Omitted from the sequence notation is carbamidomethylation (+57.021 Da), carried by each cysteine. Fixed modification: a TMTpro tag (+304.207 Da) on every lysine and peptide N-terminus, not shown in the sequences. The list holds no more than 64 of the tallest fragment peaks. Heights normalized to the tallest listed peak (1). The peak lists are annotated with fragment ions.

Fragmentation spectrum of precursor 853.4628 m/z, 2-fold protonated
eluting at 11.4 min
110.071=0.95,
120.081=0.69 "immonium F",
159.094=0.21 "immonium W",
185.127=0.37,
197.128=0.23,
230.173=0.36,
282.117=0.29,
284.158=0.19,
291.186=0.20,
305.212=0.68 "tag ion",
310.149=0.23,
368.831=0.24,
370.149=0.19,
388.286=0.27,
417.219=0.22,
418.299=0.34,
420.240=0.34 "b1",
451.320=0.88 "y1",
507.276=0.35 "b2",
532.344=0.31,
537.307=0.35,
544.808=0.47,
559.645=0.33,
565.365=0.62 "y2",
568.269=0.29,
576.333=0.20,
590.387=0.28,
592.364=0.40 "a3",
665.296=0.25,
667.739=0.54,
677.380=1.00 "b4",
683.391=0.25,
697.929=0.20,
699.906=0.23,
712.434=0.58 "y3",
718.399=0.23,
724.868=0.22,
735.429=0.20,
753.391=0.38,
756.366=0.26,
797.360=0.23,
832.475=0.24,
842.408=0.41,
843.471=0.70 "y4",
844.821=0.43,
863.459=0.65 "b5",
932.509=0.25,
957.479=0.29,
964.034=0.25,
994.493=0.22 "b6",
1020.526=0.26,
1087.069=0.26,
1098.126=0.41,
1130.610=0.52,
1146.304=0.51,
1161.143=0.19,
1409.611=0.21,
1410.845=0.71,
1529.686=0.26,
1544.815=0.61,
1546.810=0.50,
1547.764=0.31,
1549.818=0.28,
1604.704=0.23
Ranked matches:
  DSLGWMFNK (0.99)
PTMs: only the fixed ones | Formula: C66[13C]14H122N14[15N]4O20S | Calculated monoisotopic mass: 1704.9155 Da | Share of listed intensity explained: 31% | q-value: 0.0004 | Protein: Testican-1 (SPOCK1, Q08629) | Taxon: Homo sapiens | Observed mass: 1704.911 Da | Residues whose order the peaks leave open: L3-G4

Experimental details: This sample is of Homo sapiens origin. Conditions of this sample: run type: fraction series; material: spinal cord tissue; extract: high-pH reversed-phase peptide fraction; fraction: 23. enzyme=trypsin. Spectra were acquired by HCD fragmentation; the instrument was Orbitrap Astral.